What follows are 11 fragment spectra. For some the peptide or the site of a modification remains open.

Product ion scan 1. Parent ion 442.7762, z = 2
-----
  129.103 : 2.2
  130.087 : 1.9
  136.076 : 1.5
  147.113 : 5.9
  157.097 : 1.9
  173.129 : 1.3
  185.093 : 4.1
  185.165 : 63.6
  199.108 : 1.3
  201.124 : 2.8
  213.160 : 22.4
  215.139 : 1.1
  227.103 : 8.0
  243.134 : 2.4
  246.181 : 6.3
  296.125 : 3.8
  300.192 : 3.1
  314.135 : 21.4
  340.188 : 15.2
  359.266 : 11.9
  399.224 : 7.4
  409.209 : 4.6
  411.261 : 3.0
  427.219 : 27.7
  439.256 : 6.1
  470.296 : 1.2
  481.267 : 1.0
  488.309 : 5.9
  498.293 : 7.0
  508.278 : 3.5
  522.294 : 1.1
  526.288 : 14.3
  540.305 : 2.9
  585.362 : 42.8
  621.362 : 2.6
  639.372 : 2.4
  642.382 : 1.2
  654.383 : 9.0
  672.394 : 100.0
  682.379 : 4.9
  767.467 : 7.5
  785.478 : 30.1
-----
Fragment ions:
147.113  y1
246.181  y2
359.266  y3
488.309  y4
585.362  y5
672.394  y6
785.478  y7
213.160  b2
300.192  b3
526.288  b5
639.372  b6
129.103  y1-H2O
130.087  y1-NH3
470.296  y4-H2O
654.383  y6-H2O
767.467  y7-H2O
508.278  b5-H2O
621.362  b6-H2O
185.165  a2
498.293  a5
157.097  int. SP-CO
173.129  int. LS-CO
185.093  int. SP
199.108  int. PE-CO
201.124  int. LS
215.139  int. EL-CO
227.103  int. PE
243.134  int. EL
296.125  int. SPE-H2O
314.135  int. SPE
340.188  int. PEL
427.219  int. LSPE
439.256  int. PELV
Candidates:
1) VLSPELVK (prob. 99%)

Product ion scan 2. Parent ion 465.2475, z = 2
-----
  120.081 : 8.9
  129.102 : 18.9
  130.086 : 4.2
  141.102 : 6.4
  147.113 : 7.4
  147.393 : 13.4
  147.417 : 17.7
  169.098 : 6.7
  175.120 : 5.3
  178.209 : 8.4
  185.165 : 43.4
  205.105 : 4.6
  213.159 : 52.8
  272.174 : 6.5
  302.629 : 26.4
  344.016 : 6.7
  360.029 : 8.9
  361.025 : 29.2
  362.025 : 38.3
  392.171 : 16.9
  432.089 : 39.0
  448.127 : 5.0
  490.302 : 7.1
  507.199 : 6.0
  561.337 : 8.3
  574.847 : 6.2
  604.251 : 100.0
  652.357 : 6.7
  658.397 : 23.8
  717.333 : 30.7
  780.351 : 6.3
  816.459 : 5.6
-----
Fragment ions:
175.120  y1
392.171  y3
507.199  y4
604.251  y5
302.629  y5++
717.333  y6
213.159  b2
185.165  a2
Candidates:
1) VLLPDC(+57.02)GR (prob. 90%)

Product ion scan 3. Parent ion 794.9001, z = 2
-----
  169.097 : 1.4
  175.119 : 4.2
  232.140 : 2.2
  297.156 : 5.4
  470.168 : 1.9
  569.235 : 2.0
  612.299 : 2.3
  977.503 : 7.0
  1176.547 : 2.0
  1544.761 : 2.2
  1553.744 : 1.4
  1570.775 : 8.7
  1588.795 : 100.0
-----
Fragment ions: -
Candidates: unassigned

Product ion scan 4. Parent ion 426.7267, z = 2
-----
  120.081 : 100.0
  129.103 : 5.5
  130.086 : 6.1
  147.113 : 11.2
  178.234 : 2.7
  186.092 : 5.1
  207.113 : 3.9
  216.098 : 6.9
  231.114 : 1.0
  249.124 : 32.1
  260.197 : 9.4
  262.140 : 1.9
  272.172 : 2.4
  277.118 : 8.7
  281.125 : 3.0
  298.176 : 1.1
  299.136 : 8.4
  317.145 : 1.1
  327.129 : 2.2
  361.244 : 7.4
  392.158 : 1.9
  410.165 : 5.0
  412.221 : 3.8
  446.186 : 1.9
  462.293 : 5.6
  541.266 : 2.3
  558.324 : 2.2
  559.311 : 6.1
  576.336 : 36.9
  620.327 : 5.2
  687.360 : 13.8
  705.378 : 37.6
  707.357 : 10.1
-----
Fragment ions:
147.113  y1
260.197  y2
361.244  y3
462.293  y4
576.336  y5
705.378  y6
277.118  b2
129.103  y1-H2O
130.086  y1-NH3
558.324  y5-H2O
559.311  y5-NH3
249.124  a2
216.098  int. NT
299.136  int. NTT-H2O
317.145  int. NTT
446.186  int. ENTT
120.081  imm(F)
Candidates:
1) FENTTIK (prob. 95%)

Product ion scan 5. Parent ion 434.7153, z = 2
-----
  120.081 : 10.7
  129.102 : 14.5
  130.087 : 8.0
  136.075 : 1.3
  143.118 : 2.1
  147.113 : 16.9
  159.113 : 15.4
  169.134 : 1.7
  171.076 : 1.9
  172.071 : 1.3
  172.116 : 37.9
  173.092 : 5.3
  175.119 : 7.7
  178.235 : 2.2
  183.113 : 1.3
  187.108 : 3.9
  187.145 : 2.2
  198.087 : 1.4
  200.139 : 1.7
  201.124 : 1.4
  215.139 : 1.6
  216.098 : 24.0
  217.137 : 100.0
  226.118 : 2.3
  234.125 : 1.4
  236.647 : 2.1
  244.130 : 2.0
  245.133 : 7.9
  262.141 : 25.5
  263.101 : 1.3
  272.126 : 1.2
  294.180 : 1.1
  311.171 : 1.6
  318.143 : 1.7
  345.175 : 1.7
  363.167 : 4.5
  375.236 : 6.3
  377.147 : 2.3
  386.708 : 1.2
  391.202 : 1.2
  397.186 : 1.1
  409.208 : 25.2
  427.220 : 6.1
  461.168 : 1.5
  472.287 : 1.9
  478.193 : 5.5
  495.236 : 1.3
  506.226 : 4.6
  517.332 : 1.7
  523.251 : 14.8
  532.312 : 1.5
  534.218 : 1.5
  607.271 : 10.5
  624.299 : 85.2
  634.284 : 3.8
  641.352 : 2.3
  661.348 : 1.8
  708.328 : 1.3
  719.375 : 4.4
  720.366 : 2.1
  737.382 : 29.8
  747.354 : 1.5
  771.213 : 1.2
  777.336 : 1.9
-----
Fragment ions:
147.113  y1
262.141  y2
409.208  y3
523.251  y4
624.299  y5
737.382  y6
245.133  b2
129.102  y1-H2O
130.087  y1-NH3
244.130  y2-H2O
391.202  y3-H2O
506.226  y4-NH3
607.271  y5-NH3
719.375  y6-H2O
217.137  a2
187.145  int. IT-CO
198.087  int. TN-H2O
215.139  int. IT
216.098  int. TN
263.101  int. FD
363.167  int. TNF
377.147  int. NFD
478.193  int. TNFD
120.081  imm(F)
Candidates:
1) MITNFDK (prob. 98%)

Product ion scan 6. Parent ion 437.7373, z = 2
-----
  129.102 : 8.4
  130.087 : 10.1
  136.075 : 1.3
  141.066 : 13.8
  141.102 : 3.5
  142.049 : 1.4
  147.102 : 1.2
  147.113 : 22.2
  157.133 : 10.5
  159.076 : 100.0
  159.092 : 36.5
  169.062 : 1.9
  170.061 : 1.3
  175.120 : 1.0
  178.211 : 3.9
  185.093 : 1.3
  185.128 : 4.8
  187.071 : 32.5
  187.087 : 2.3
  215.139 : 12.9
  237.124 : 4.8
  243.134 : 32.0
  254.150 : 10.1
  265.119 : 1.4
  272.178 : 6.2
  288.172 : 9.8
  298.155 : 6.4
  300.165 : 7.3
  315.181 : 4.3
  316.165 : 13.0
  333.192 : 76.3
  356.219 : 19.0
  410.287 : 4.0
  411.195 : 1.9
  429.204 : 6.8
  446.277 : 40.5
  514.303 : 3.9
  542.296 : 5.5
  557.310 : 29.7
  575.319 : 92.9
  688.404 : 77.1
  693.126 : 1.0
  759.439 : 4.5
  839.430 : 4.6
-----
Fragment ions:
147.113  y1
333.192  y2
446.277  y3
575.319  y4
688.404  y5
759.439  y6
187.071  b2
129.102  y1-H2O
130.087  y1-NH3
315.181  y2-H2O
316.165  y2-NH3
557.310  y4-H2O
169.062  b2-H2O
159.076  a2
157.133  int. AI-CO
185.128  int. AI
215.139  int. IE-CO
243.134  int. IE
356.219  int. IEL
542.296  int. IELW
159.092  imm(W)
Candidates:
1) DAIELWK (prob. 98%)

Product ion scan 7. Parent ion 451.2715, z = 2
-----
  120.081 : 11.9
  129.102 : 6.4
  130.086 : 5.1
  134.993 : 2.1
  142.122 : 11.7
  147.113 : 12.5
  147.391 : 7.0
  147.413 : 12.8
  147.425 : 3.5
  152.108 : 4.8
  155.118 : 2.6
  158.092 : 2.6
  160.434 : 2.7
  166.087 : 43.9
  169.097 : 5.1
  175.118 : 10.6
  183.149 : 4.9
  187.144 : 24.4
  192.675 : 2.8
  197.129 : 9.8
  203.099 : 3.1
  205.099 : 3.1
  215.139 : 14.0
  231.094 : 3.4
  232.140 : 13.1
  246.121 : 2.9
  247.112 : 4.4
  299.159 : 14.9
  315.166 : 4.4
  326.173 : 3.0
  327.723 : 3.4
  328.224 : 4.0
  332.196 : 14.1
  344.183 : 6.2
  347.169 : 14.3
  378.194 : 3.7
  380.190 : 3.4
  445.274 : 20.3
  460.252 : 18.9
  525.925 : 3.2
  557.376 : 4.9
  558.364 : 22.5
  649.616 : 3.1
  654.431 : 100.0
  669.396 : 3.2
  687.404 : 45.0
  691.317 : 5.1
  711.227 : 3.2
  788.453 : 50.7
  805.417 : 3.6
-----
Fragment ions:
147.113  y1
332.196  y3
445.274  y4
558.364  y5
687.404  y6
788.453  y7
215.139  b2
344.183  b3
129.102  y1-H2O
130.086  y1-NH3
315.166  y3-NH3
669.396  y6-H2O
197.129  b2-H2O
326.173  b3-H2O
187.144  a2
Candidates:
1) LTELLNAK (prob. 98%)

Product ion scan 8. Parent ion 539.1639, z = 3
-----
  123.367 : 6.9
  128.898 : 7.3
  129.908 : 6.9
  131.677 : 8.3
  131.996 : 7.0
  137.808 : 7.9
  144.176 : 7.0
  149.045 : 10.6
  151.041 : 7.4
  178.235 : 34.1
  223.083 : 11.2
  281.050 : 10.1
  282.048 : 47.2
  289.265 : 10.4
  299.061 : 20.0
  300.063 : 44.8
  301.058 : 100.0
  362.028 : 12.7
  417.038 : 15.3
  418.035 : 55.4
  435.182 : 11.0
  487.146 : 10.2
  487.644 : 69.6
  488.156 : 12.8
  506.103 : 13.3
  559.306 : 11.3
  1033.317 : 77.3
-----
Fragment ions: -
Candidates: no reliable match

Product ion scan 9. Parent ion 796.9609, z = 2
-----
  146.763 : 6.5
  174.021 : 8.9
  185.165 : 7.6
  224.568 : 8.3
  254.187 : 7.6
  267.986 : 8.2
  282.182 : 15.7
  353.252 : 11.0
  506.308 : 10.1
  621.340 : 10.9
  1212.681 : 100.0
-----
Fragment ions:
1212.681  y9
282.182  b3
254.187  a3
Candidates:
1) LPAVYKVHRPWAR (prob. 55%)

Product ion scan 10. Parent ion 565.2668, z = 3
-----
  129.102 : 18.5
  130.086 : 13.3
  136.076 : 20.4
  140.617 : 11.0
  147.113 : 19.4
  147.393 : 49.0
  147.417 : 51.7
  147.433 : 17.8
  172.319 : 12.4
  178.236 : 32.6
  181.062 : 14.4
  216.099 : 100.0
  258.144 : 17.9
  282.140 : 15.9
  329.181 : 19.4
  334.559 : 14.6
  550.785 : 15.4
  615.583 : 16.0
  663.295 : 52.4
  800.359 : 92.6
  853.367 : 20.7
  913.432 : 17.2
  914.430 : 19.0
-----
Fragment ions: -
Candidates: no confident match

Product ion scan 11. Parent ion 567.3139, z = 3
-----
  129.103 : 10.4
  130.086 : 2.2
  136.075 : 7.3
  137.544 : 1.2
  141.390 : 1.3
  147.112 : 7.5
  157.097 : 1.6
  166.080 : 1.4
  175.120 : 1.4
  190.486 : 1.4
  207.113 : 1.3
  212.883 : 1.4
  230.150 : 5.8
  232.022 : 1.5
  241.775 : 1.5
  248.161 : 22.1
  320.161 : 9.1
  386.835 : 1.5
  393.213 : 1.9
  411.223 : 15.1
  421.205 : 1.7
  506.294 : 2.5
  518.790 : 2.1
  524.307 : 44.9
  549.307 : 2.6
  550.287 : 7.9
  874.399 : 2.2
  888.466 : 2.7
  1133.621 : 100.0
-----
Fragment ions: -
Candidates: unknown

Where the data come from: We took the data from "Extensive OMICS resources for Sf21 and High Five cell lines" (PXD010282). The study's record names Spodoptera frugiperda and Trichoplusia ni. The digest was prepared with trypsin. Charge deconvolution was applied to those fragments whose charge was readable.